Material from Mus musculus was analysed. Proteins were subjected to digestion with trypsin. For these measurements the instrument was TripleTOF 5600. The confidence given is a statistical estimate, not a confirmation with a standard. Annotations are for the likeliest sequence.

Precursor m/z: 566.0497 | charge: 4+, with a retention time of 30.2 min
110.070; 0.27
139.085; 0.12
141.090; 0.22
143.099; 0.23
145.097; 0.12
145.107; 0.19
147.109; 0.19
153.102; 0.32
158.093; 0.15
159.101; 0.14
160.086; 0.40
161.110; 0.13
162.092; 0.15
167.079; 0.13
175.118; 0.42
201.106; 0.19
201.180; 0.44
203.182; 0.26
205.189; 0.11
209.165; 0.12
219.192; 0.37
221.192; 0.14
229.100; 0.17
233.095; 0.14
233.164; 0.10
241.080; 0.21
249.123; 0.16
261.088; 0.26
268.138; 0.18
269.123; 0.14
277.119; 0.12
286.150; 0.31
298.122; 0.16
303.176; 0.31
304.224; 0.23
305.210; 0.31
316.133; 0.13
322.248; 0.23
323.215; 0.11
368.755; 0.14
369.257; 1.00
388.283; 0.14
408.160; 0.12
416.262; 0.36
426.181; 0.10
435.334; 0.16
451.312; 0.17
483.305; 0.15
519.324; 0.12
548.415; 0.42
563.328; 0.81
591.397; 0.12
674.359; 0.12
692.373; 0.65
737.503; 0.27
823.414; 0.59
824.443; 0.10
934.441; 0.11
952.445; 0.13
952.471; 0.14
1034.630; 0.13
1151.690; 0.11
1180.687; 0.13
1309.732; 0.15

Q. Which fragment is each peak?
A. y1-17 at 158.093, y1 at 175.118, y2-17 at 286.150, internal-PMS-18 at 298.122, y2 at 303.176, whole tag at 305.210, internal-PMS at 316.133, b1^2 at 369.257, y3 at 416.262, b3^2 at 483.305, y4 at 563.328, y5-18 at 674.359, y5 at 692.373, b1 at 737.503, y6 at 823.414, y7-18 at 934.441, y7 at 952.445, b4-18 at 1034.630, b5 at 1180.687, b6 at 1309.732

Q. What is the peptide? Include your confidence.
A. (itraq8)-K(itraq8)PMSQEEMEFIQR
Posterior probability: 99%

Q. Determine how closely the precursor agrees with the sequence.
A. Against the calculated m/z of 566.0524, the error is -4.8 ppm.

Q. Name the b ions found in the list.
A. b1, b3, b5 and b6.